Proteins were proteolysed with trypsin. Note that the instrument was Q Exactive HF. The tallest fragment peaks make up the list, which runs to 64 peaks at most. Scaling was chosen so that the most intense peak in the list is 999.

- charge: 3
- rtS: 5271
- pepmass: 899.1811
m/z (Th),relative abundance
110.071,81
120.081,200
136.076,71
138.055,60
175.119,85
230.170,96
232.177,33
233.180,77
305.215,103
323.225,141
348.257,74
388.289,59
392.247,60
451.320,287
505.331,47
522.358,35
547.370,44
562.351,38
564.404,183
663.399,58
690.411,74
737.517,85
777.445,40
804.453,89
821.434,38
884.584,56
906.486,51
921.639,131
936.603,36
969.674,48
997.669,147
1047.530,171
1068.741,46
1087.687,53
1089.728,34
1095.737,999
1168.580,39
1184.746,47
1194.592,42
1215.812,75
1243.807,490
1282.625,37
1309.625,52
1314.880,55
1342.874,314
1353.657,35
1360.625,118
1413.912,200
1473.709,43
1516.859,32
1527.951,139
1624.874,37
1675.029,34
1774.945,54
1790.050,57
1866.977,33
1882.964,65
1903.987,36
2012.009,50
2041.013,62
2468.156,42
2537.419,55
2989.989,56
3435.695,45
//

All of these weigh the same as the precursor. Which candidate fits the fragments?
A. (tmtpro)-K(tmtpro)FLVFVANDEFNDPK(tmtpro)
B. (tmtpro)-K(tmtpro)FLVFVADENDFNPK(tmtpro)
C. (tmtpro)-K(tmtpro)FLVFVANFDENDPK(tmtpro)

Answer: C

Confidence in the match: 99%
Fragment assignments: 120.081 = imm(F), 305.215 = whole tag, 451.320 = y1+, 663.399 = y3+, 737.517 = b1+, 777.445 = y4+, 884.584 = b2+, 906.486 = y5+, 969.674 = a3+, 997.669 = b3+, 1168.580 = y7+, 1215.812 = a5+, 1243.807 = b5+, 1282.625 = y8+, 1314.880 = a6+, 1342.874 = b6+, 1353.657 = y9+, 1413.912 = b7+, 1527.951 = b8+, 1675.029 = b9+, 1790.050 = b10+